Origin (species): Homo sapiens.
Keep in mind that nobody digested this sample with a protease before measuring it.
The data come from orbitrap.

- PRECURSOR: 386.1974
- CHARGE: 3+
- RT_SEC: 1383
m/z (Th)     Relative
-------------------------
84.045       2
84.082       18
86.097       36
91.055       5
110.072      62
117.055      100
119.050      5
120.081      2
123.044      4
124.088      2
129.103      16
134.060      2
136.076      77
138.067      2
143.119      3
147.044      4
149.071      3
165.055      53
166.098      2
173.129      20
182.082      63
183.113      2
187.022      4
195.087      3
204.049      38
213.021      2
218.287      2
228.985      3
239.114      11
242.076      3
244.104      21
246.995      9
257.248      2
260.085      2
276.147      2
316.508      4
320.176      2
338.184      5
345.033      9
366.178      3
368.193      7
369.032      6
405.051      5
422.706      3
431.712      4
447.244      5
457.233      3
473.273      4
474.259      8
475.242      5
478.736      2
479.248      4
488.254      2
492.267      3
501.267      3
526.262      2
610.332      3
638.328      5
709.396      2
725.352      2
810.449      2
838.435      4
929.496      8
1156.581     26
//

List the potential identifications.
{"HTVHKDSGLY": "99%"}

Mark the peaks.
| m/z | ion |
|---|---|
| 182.082 | y1+ |
| 239.114 | b2+ |
| 338.184 | b3+ |
| 475.242 | b4+ |
| 431.712 | b8++ |
| 488.254 | b9++ |
| 320.176 | b3-H2O+ |
| 457.233 | b4-H2O+ |
| 422.706 | b8-H2O++ |
| 479.248 | b9-H2O++ |
| 447.244 | a4+ |
| 1156.581 | p+ |
| 84.082 | K-NH3 immonium |
| 86.097 | L/I immonium |
| 110.072 | H immonium |
| 136.076 | Y immonium |